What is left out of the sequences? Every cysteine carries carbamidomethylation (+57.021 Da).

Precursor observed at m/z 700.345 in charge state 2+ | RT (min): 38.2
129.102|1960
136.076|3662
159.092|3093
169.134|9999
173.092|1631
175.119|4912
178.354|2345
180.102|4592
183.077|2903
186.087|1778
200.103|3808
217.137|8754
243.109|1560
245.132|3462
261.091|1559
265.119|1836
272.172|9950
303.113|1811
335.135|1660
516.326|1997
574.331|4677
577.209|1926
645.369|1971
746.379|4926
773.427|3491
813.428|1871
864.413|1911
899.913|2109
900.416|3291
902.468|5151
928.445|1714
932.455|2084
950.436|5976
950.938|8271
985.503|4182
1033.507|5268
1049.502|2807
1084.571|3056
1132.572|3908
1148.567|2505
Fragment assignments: 175.119: y1; 272.172: y2; 813.428: y7; 186.087: b2; 243.109: b3
Sequences that fit: {"NAGMNVVMVPDPR": "good"}
Monoisotopic mass: 1398.6748 Da
Matched intensity: 14%
Bonds covered: 5 of 12
Observed mass: 1398.675 Da
Order not shown by the fragments: N1-A2, M4-V6, V7-D11
Probable co-eluting peptide: LMEYGNM[+15.9949]LVMEQENVKR (3+, m/z 700.67): 245.132: b2; 516.326: y4; 645.369: y5; 773.427: y6; 902.468: y7; 1033.507: y8; 1132.572: y9

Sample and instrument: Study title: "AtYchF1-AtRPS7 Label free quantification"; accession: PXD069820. Taxon: Arabidopsis thaliana. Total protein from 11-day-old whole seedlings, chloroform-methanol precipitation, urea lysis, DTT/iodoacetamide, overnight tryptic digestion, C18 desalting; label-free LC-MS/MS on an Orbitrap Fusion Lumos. Conditions of this sample: material: whole seedlings; time: 11 days old. The sample was digested using trypsin. Spectra were recorded on Orbitrap Fusion Lumos using HCD fragmentation.